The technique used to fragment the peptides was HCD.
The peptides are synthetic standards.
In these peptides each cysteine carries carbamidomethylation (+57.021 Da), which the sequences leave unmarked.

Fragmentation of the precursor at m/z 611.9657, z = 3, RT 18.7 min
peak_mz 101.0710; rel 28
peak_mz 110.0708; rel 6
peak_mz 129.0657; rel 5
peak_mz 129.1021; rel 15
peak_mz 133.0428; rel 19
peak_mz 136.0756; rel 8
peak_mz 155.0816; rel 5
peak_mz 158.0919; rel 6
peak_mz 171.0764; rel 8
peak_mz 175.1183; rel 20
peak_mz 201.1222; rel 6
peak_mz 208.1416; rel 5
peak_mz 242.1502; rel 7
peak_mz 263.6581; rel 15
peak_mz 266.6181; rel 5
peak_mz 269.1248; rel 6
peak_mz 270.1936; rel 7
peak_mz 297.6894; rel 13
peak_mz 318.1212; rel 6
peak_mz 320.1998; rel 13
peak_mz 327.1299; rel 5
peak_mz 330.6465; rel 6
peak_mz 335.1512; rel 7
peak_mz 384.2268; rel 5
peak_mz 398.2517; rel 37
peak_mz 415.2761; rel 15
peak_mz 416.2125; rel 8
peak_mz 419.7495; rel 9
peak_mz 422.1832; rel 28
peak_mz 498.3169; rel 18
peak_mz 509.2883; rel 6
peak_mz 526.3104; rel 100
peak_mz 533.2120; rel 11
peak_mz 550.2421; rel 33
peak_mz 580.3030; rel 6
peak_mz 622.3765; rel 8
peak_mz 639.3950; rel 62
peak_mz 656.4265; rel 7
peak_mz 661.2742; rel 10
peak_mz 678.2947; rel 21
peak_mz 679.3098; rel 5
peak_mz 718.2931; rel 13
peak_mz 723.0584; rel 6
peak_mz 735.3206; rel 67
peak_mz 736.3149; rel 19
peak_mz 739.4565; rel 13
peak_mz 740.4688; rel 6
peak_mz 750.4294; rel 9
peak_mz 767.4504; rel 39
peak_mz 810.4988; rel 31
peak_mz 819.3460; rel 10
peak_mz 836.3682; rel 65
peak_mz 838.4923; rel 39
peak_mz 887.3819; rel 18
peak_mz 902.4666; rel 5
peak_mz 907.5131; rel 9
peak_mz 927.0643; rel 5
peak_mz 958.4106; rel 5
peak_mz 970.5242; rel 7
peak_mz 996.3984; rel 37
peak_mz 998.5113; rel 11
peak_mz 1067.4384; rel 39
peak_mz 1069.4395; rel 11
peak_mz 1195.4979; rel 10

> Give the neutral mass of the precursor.
Multiplying (m/z − 1.00728) by 3 gives a neutral mass of 1832.875 Da.

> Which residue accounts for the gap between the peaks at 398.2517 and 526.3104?
The step is 128.0587; glutamine (Q) has residue mass 128.0586 and matches it.

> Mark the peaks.
y1 +R (175.1183) | y2 +C (335.1512) | y3 +S (422.1832) | y4 +Q (550.2421) | y5 +Q (678.2947) | y6 +G (735.3206) | y7 +T (836.3682) | y8 +C (996.3984) | y9 +A (1067.4384) | y10 +Q (1195.4979) | b2 +RL (270.1936) | b3 +Q (398.2517) | b4 +Q (526.3104) | b4(2+) (263.6581) | b5 +L (639.3950) | b5(2+) (320.1998) | b6 +Q (767.4504) | b6(2+) (384.2268) | b7 +A (838.4923) | b7(2+) (419.7495) | b8 +C (998.5113) | y1-NH3 (158.0919) | y2-NH3 (318.1212) | y4-NH3 (533.2120) | y4-H2O(2+) (266.6181) | y5-NH3 (661.2742) | y5-H2O(2+) (330.6465) | y6-NH3 (718.2931) | y7-NH3 (819.3460) | b4-NH3 (509.2883) | b5-NH3 (622.3765) | b6-NH3 (750.4294) | a4 (498.3169) | a6 (739.4565) | a7 (810.4988) | a8 (970.5242) | internal LQ (242.1502) | immonium Q (101.0710) | immonium C(cam) (133.0428)

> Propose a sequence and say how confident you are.
RLQQLQACTGQQSCR
Chance of being right: 0.99